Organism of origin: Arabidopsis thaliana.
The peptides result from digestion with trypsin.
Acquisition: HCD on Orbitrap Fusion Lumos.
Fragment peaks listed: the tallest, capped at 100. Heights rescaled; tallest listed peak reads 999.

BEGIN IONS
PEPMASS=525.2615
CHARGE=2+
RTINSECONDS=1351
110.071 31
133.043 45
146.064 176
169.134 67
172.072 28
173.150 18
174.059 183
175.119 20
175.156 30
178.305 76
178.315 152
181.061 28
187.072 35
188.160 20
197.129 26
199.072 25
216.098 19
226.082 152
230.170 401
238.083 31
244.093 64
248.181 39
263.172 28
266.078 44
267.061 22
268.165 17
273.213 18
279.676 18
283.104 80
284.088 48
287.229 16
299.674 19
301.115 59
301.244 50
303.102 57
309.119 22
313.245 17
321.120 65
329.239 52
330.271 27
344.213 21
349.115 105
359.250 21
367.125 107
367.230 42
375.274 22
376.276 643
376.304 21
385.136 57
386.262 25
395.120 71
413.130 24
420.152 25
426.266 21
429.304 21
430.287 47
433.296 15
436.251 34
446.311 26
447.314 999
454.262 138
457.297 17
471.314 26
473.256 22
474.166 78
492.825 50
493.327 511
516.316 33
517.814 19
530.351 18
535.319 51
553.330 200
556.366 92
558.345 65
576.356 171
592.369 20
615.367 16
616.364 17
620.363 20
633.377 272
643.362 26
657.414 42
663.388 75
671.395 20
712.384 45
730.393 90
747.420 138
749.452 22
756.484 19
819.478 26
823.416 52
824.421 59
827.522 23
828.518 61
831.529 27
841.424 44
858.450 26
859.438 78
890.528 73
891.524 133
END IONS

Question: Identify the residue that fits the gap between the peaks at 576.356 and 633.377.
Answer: Taking the difference yields 57.021, in agreement with glycine (G), residue mass 57.021.

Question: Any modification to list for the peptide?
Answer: Yes, the peptide has acetylation on the N-terminus and a TMT 6/10/11-plex tag on K7.

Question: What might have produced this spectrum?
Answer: (ac)-MENGEAK(tmt)
Chance of being right: 0.99
Runners-up: none found

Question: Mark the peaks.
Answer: 447.31 (y2), 376.28 (y1), 230.17 (cleaved tag), 633.38 (y4), 174.06 (b1), 146.06 (a1), 576.36 (y3), 226.08 (int EN-H2O), 747.42 (y5), 730.39 (y5-NH3), 283.10 (int ENG-H2O), 474.17 (b4), 859.44 (y6-NH3), 558.35 (y3-H2O), 244.09 (int EN), 301.12 (int ENG), 303.10 (b2), 430.29 (y2-NH3), 187.07 (int GE), 172.07 (int NG), 858.45 (y6-H2O), 429.30 (y2-H2O), 359.25 (y1-NH3), 216.10 (int EN-CO), 615.37 (y4-H2O)
Another precursor seems to contribute: (tmt)-HSVPVC(cam)SEAK(tmt) (3+), giving 454.26 (b2), 553.33 (b3), 663.39 (y4), 749.45 (b5), 823.42 (y5)